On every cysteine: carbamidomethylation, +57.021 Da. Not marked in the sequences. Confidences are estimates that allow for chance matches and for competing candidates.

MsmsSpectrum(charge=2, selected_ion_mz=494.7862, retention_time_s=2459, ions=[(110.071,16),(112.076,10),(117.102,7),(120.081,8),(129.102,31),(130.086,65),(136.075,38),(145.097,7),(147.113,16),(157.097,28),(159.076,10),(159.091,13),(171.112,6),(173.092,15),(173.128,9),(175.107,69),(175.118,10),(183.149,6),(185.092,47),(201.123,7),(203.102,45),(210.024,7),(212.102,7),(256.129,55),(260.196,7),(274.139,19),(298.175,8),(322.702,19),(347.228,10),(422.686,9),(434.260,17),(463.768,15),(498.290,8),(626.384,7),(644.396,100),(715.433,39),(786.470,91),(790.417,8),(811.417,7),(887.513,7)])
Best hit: TTAAPLSSLK
Match confidence: 99%
Formula: C43H77N11O15
Bond coverage: 8 of 9
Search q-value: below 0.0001
Source protein: Zinc finger matrin-type protein 4 (Zmat4, Q8BZ94)
Protein positions: 115-124
Ions assigned:
* 129.102 = y1-H2O
* 130.086 = y1-NH3
* 145.097 = int(TA-CO)
* 147.113 = y1
* 173.092 = int(TA)
* 173.128 = int(LS-CO)
* 175.107 = a2
* 185.092 = b2-H2O
* 201.123 = int(LS)
* 203.102 = b2
* 256.129 = b3-H2O
* 260.196 = y2
* 274.139 = b3
* 298.175 = int(PLS)
* 322.702 = y6²⁺
* 347.228 = y3
* 434.260 = y4
* 498.290 = int(PLSSL)
* 626.384 = y6-H2O
* 644.396 = y6
* 715.433 = y7
* 786.470 = y8
* 887.513 = y9

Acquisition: The origin of the sample is Mus musculus. Sample conditions: material: brain lysate; extract: RNA pulldown eluate (biotin elution). The protease here was trypsin. Measured on Q Exactive HF.